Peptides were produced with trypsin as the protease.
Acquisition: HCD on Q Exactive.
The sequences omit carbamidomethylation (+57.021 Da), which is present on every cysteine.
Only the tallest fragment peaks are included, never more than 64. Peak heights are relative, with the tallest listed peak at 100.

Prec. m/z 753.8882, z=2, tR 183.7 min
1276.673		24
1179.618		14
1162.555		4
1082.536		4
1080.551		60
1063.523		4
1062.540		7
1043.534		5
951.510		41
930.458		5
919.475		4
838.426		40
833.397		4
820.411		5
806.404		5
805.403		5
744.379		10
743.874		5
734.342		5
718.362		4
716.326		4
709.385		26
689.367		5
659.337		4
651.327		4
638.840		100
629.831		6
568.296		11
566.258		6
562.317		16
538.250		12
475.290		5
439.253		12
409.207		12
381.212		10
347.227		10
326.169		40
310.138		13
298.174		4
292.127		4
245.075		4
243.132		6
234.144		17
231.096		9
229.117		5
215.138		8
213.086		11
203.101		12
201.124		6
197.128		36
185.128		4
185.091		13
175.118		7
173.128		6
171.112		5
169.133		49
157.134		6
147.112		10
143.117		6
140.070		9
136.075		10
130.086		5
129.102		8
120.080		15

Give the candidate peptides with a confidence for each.
ETPVELEFSQISK, probability 0.99

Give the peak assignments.
y1 at 147.112, y2 at 234.144, y3 at 347.227, y4 at 475.290, y5 at 562.317, y6 at 709.385, y7 at 838.426, y8 at 951.510, y9 at 1080.551, y10 at 1179.618, y11 at 1276.673, y11++ at 638.840, y12++ at 689.367, b2 at 231.096, y1-H2O at 129.102, y1-NH3 at 130.086, y7-H2O at 820.411, y9-H2O at 1062.540, y9-NH3 at 1063.523, y11-H2O++ at 629.831, b2-H2O at 213.086, b3-H2O at 310.138, b4-H2O at 409.207, b5-H2O at 538.250, b6-H2O at 651.327, a2 at 203.101, int PV-CO at 169.133, int IS-CO at 173.128, int PV at 197.128, int IS at 201.124, int EL-CO at 215.138, int VE at 229.117, int EL at 243.132, int TPV at 298.174, int PVE at 326.169, int PVEL at 439.253, int PVELE at 568.296, F immonium at 120.080

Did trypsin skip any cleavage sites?
The peptide contains none.

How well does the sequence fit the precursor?
Expected m/z 753.8879; deviation +0.3 ppm.